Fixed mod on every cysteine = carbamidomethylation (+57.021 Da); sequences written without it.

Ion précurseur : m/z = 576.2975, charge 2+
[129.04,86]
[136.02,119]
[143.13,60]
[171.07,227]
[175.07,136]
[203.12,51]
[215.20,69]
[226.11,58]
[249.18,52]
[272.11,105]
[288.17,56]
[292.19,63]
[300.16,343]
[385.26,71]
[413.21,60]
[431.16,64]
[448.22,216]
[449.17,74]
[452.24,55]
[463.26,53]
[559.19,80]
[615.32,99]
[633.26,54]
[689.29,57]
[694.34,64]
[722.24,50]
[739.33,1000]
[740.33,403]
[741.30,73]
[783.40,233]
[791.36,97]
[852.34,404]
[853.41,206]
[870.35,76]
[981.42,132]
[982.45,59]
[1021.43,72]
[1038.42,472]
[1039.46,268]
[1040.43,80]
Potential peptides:
* LGEIYQCIR | very high, 99%
Modified residues: only the fixed ones
Calculated monoisotopic mass: 1150.5805 Da
Precursor mass error: -0.0 ppm
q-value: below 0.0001
Species: Trichodesmium erythraeum
Precursor neutral mass: 1150.580 Da
What each peak is: 136.02 is immonium Y, 143.13 is a2, 171.07 is b2, 175.07 is y1, 272.11 is a3, 288.17 is y2, 300.16 is b3, 385.26 is a4, 413.21 is b4, 431.16 is y3-NH3, 448.22 is y3, 449.17 is y3 isotope, 559.19 is y4-NH3, 722.24 is y5-NH3, 739.33 is y5, 740.33 is y5 isotope, 852.34 is y6, 853.41 is y6 isotope, 981.42 is y7, 982.45 is y7 isotope, 1021.43 is y8-NH3, 1038.42 is y8, 1039.46 is y8 isotope

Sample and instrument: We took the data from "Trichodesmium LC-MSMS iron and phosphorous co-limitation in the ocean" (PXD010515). Sample origin: Trichodesmium erythraeum IMS101. Sample conditions: strain: IMS101. Digestion protease: trypsin. Spectra were acquired on Orbitrap Fusion. The fragment scans are low resolution (about ±0.5 m/z).